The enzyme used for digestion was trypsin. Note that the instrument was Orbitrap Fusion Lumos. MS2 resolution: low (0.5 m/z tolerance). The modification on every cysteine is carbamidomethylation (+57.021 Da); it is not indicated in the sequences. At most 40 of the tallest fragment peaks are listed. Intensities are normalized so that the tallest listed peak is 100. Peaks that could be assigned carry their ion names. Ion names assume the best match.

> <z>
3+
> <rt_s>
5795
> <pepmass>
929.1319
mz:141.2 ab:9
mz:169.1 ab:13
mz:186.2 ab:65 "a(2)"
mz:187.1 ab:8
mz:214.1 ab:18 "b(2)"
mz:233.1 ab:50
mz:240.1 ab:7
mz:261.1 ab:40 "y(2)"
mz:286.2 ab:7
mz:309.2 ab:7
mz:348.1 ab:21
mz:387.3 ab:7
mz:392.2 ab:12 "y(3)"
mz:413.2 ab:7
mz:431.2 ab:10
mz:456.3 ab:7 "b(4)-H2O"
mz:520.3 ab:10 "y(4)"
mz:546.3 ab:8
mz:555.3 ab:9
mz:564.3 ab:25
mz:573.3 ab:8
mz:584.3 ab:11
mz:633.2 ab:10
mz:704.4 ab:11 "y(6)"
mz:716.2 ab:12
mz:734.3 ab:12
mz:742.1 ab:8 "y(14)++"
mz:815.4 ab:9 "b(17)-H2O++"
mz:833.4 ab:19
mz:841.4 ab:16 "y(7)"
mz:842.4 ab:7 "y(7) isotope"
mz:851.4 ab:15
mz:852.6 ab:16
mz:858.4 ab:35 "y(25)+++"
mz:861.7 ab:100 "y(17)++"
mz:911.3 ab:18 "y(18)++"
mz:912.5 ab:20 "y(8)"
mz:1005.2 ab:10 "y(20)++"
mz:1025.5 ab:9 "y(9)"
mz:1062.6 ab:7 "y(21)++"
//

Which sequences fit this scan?
1) NVPYSTDSTVPAASAGELIAHALQMNK	very strong

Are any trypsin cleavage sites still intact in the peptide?
No missed sites.

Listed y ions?
y2, y3, y4, y6, y7, y8, y9, y14, y17, y18, y20, y21 and y25.

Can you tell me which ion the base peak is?
m/z 861.7: y(17)++, the last 17 residues (PAASAGELIAHALQMNK), charge 2+.